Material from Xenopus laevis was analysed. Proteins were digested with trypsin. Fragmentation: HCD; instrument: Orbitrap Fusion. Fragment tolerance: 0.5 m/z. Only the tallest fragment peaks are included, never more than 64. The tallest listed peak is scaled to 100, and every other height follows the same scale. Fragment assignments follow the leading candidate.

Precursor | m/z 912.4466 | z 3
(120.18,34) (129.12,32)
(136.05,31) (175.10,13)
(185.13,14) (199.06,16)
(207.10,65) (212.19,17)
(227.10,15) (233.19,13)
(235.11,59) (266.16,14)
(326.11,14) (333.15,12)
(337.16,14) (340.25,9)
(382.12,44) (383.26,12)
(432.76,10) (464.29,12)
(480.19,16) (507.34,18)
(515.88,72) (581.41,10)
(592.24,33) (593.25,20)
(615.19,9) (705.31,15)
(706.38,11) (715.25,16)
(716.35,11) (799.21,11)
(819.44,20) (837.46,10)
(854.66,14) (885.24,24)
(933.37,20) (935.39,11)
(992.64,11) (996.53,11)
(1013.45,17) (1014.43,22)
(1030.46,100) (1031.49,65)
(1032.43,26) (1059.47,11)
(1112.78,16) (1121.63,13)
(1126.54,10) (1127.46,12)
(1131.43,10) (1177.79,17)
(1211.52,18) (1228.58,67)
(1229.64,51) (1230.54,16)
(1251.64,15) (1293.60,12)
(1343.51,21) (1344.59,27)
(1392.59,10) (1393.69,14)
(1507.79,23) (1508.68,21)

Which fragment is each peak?
y1 +R = 175.10; y3 +AS = 333.15; y4 +M = 464.29; y5 +Q = 592.24; y6 +I = 705.31; y7 +N = 819.44; y8 +N = 933.37; y9 +P = 1030.46; y9++ = 515.88; y10 +T = 1131.43; y11 +P = 1228.58; y11++ = 615.19; y12 +D = 1343.51; y15++ +HQV = 854.66; y17++ +YL = 992.64; y20++ +LQE = 1177.79; b2 +SF = 235.11; b3 +F = 382.12; b10 = 1293.60; b11 +V = 1392.59; b12 +D = 1507.79; y9-NH3 = 1013.45; y11-NH3 = 1211.52; a2 = 207.10; imm F = 120.18; imm Y = 136.05; b3 13C = 383.26; y9 13C = 1031.49; y11 13C = 1229.64; b12 13C = 1508.68

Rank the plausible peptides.
SFFLQEYLHQVDPTPNNIQMASR - 99%

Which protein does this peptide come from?
Large proline-rich protein bag6-A (Bag6-a, Q9YHD3), residues 789 to 811; it is shared, with other genes numbering 3.